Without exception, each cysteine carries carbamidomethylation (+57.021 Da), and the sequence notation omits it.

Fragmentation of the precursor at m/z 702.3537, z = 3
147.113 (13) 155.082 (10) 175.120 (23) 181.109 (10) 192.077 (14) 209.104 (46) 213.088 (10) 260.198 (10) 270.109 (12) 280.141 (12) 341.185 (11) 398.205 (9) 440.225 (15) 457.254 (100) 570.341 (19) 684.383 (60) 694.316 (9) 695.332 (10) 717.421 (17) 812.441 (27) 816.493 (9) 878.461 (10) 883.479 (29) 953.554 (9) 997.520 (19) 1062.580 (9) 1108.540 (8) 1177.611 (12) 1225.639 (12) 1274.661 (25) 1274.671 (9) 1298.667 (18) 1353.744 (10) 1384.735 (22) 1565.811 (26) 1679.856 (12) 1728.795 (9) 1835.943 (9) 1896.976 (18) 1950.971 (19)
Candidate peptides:
- AHAEGEVISEEHVAEGTVLK [90%]
Elemental formula: C90H145N25O33; Theoretical neutral mass: 2104.0437 Da; Mass error: -2.1 ppm; Explained intensity: 26%; Backbone bonds with an ion: 9 of 19; From protein: GTPase HflX (hflX, A0ABY3YWY9); Neutral mass: 2104.039 Da
Ion assignments:
- y1, 147.11
- a2, 181.11
- b2, 209.10
- y2, 260.20
- b3, 280.14
- b7, 694.32
- y7, 717.42
- y8, 816.49
- y9, 953.55
- y12, 1298.67
- y16-NH3, 1679.86
- b17-H2O, 1728.80
- y18, 1896.98
Further peaks fit a co-eluting peptide: GPNGVNPDKDLNAQNLPGQR, 3+, precursor 702.02. Ions: b2 155.08, y1 175.12, y4 457.25, y5 570.34, y6 684.38, y7 812.44, y8 883.48, y9 997.52, y11 1225.64, y14 1565.81, y17 1835.94

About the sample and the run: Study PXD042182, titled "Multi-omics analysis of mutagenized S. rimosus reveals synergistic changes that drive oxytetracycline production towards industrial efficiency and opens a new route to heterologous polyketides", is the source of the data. The analysed material came from Streptomyces rimosus subsp. rimosus. Glass-bead lysis in ammonium bicarbonate, trifluoroethanol, DTT/iodoacetamide, trypsin digestion, SepPak cleanup; nanoLC C18 67 min gradient on Q Exactive Plus, data-dependent top 10 HCD; MaxQuant label-free quantification. Recorded for this sample: material: cells. Cleavage enzyme: trypsin. The peak lists were processed by MaxQuant, which moves fragments of known charge to their 1+ m/z.